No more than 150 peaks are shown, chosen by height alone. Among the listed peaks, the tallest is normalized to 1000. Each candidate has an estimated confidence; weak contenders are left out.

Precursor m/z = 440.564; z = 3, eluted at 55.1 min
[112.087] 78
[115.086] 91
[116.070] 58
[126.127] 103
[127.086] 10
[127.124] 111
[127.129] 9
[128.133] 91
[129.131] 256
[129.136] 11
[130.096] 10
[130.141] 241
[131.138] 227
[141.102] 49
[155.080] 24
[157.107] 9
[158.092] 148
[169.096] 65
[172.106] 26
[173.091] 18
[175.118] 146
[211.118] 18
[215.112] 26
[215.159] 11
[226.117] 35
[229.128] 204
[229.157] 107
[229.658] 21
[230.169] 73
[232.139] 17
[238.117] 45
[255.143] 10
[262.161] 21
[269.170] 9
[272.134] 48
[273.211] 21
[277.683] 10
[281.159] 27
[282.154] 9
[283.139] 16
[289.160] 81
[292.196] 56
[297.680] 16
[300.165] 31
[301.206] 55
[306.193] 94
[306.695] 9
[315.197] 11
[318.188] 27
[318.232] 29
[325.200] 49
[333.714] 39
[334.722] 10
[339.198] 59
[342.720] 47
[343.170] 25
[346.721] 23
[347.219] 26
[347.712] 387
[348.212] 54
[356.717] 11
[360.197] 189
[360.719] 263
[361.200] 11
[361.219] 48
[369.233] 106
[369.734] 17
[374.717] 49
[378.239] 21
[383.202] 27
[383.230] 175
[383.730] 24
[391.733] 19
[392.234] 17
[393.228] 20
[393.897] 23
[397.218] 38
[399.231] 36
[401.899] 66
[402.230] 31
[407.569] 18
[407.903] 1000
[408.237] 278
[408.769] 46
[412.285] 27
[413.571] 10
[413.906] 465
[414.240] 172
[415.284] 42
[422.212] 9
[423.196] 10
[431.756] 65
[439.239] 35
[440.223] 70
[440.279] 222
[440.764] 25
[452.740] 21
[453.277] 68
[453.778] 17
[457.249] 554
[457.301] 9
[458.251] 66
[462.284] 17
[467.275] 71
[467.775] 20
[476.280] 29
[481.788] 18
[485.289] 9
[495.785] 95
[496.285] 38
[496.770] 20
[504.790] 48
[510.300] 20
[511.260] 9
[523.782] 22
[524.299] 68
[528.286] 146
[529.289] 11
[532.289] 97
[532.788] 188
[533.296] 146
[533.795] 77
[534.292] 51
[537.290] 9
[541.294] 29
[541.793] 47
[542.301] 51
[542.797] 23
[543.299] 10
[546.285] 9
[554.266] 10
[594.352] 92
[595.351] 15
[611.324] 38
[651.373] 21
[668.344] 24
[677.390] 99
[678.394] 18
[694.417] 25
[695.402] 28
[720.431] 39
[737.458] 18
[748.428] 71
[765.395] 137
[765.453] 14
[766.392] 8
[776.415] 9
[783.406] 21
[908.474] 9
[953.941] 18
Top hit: [+229.1629]-ARPGT[+79.9663]APAGGR, confident, 99%
Modifications: a TMT 6/10/11-plex tag on the N-terminus and phosphorylation on T5
Elemental formula: C49[13C]4H92N18[15N]O18P
Calculated monoisotopic mass: 1318.6710 Da
Protein's organism: Chlamydomonas reinhardtii
Measured neutral mass: 1318.670 Da
Ions assigned:
- imm R-NH3, 112.087
- reporter ion, 126.127
- int PG-CO, 127.086
- reporter ion, 127.124
- reporter ion, 127.129
- reporter ion, 128.133
- reporter ion, 129.131
- reporter ion, 129.136
- reporter ion, 130.141
- reporter ion, 131.138
- int AP-CO, 141.102
- int PG, 155.080
- y1-H2O, 157.107
- y1-NH3, 158.092
- int AP, 169.096
- y1, 175.118
- y2-NH3, 215.112
- int PAG, 226.117
- y5++, 229.128
- b2++, 229.157
- b2++ isotope, 229.658
- tag ion, 230.169
- y2, 232.139
- b3-NH3++, 269.170
- y3-NH3, 272.134
- a1, 273.211
- b3++, 277.683
- int PAGG, 283.139
- y3, 289.160
- b4-NH3++, 297.680
- b1, 301.206
- b4++, 306.193
- b4++ isotope, 306.695
- y4-NH3, 343.170
- b5-H3PO4++, 347.712
- b5-H3PO4++ isotope, 348.212
- y4, 360.197
- y4 isotope, 361.200
- y9-H3PO4++, 383.202
- b6-H3PO4++, 383.230
- b6-H3PO4++ isotope, 383.730
- p-H3PO4+++, 407.903
- p-H3PO4+++ isotope, 408.237
- b7-H3PO4++, 431.756
- y5, 457.249
- b2, 457.301
- y5 isotope, 458.251
- b8-H3PO4++, 467.275
- b8-H3PO4++ isotope, 467.775
- b9-H3PO4++, 495.785
- b9-H3PO4++ isotope, 496.285
- y6-NH3, 511.260
- b10-H3PO4++, 524.299
- y6, 528.286
- y6 isotope, 529.289
- b4-NH3, 594.352
- b4-NH3 isotope, 595.351
- y7-H3PO4, 611.324
- y8-H3PO4, 668.344
- b5-H3PO4, 694.417
- y9-H3PO4, 765.395
- b6-H3PO4, 765.453
- y9-H3PO4 isotope, 766.392

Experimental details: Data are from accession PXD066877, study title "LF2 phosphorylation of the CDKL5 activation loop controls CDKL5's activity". The sample analysed here came from Chlamydomonas reinhardtii. Sample details: method: TMT 6-plex, Q Exactive Plus. The digestion used trypsin. The fragments were produced by HCD.